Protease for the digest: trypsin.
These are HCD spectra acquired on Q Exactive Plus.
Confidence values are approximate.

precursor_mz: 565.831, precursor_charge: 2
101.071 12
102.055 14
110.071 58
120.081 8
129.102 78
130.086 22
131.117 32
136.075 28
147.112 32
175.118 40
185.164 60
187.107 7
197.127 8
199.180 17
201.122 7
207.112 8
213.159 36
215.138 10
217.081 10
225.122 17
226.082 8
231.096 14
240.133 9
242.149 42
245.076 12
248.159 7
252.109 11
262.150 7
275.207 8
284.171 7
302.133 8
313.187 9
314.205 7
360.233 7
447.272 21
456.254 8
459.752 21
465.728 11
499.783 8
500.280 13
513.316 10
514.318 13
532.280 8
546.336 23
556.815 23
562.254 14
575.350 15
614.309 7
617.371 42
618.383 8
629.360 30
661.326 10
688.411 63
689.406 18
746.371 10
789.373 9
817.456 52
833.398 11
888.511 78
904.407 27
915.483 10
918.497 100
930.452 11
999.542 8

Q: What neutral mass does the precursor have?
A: 1129.647 Da; that is (m/z − 1.00728) times 2.

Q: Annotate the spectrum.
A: 175.12 (y1 +R); 360.23 (y3 +GK); 447.27 (y4 +S); 546.34 (y5 +V); 617.37 (y6 +A); 688.41 (y7 +A); 817.46 (y8 +E); 918.50 (y9 +T); 459.75 (y9^2+); 213.16 (b2 +VL); 314.21 (b3 +T); 185.16 (a2); 556.82 (p-18^2+); 242.15 (int AAV); 302.13 (int TEA); 102.06 (immonium E)

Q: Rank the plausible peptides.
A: VLTEAAVSGKR [very strong, 99%]